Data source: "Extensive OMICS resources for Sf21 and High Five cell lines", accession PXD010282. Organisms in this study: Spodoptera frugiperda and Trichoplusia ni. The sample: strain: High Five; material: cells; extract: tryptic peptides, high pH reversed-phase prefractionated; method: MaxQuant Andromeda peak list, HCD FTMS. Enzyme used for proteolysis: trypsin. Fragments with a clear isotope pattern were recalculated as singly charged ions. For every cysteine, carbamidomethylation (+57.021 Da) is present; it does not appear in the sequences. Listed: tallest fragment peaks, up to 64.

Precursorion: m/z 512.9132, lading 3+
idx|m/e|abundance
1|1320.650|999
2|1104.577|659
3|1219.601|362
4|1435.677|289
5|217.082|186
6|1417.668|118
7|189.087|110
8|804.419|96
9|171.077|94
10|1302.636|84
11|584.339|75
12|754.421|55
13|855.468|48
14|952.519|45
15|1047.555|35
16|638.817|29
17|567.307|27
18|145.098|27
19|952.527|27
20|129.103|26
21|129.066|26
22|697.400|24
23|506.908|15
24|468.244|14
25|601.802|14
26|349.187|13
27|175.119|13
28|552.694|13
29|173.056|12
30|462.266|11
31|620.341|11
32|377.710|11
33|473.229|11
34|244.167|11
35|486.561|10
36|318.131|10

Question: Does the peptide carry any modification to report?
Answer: No modifications to list.

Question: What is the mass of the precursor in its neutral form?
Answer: Neutral mass: 1535.718 Da; formula: (m/z − 1.00728) × 3.

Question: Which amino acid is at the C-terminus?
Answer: Arginine (R)

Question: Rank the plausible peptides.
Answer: TDTDGSRPSSALSSR [99%]

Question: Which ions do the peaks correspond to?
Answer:
- 175.119: y1+
- 462.266: y4+
- 620.341: y6+
- 804.419: y8+
- 1047.555: y10+
- 1104.577: y11+
- 1219.601: y12+
- 1320.650: y13+
- 1435.677: y14+
- 217.082: b2+
- 318.131: b3+
- 1302.636: y13-H2O+
- 1417.668: y14-H2O+
- 189.087: a2+
- 506.908: prec-H2O+++
- 173.056: internal-DG